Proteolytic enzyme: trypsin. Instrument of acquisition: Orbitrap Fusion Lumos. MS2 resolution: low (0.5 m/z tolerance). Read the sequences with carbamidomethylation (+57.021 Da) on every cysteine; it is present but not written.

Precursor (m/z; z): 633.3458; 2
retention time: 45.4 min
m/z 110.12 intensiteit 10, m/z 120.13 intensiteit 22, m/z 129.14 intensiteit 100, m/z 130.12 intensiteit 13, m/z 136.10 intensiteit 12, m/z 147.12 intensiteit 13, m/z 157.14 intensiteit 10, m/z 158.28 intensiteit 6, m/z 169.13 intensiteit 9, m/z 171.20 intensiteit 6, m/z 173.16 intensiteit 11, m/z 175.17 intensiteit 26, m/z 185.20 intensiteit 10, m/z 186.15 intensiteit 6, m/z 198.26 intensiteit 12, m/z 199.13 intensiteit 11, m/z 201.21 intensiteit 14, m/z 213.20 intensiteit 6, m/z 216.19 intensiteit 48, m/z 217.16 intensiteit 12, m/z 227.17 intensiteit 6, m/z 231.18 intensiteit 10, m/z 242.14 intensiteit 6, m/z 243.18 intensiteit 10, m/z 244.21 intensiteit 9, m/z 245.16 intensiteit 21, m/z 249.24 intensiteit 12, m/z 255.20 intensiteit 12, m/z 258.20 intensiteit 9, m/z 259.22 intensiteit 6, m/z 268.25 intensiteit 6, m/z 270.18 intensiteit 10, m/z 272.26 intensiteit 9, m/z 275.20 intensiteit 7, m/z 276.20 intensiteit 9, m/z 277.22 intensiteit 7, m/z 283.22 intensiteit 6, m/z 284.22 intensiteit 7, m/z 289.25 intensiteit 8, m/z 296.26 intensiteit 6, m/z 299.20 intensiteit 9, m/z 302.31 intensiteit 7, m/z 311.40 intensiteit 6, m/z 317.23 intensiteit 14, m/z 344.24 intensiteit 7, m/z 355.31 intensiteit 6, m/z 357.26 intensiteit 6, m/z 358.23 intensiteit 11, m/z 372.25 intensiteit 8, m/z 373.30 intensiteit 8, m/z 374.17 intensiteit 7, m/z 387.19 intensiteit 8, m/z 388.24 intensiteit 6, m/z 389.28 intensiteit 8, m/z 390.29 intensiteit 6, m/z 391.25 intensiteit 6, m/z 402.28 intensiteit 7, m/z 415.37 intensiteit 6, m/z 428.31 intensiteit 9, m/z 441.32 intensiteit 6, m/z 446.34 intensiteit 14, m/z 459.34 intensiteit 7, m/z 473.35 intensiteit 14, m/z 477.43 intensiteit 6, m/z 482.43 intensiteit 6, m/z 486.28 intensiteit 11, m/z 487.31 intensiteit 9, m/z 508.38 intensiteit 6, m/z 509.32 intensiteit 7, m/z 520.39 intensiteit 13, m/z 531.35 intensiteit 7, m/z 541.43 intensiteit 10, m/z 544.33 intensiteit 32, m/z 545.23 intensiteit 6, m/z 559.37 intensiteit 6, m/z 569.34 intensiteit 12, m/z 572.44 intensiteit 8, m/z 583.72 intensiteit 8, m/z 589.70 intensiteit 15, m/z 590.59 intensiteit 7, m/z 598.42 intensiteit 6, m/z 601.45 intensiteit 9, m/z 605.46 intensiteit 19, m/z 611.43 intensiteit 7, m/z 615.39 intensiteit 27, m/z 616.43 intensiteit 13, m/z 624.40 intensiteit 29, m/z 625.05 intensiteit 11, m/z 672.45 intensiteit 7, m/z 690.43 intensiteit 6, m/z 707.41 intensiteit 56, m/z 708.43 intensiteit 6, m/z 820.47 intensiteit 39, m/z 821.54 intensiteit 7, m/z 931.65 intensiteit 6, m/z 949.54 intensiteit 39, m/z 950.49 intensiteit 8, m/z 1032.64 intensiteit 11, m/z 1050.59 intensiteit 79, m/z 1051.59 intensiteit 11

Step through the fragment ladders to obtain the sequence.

The precursor's neutral mass is 1264.677 Da, given m/z 633.3458 and charge 2+.

With water plus a proton (19.018) as the starting point, the y ladder from the C-terminus reads:
y1 175.17: +156.15 = R
y3 402.28: +227.11 = a gap consistent with A + R, or K/Q + V, or L/I + N
y4 473.35: +71.07 = A
y5 544.33: +70.98 = A
y6 707.41: +163.08 = Y
y7 820.47: +113.06 = L/I
y8 949.54: +129.07 = E
y9 1050.59: +101.05 = T
Last y -> MH+ (whole peptide): 215.09 = a gap consistent with K/Q + S, or N + T

b series, N-terminal end first, starting from the mass of a proton (1.007):
b2 216.19: +215.18 = a gap consistent with K/Q + S, or N + T
b3 317.23: +101.04 = T
b4 446.34: +129.11 = E
b5 559.37: +113.03 = L/I

That gives (215.18 Da)TELYAA(227.11 Da)R; these steps do not settle the rest. Any L could be I.

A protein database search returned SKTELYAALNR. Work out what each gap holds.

- SK: calculated 215.127, observed 215.18
- LN: calculated 227.127, observed 227.11
Peptide mass: 1264.678 Da (calculated).

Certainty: 99%
Assignments: 1050.59 [y9], 707.41 [y6], 216.19 [b2], 949.54 [y8], 820.47 [y7], 544.33 [y5], 624.40 [parent-H2O²⁺], 175.17 [y1], 317.23 [b3], 473.35 [y4], 446.34 [b4], 136.10 [immonium Y], 198.26 [b2-H2O], 1051.59 [y9 iso1], 541.43 [b5-H2O], 157.14 [y1-H2O], 299.20 [b3-H2O], 428.31 [b4-H2O], 950.49 [y8 iso1], 402.28 [y3], 821.54 [y7 iso1], 531.35 [a5], 559.37 [b5], 708.43 [y6 iso1], 690.43 [y6-NH3], 545.23 [y5 iso1]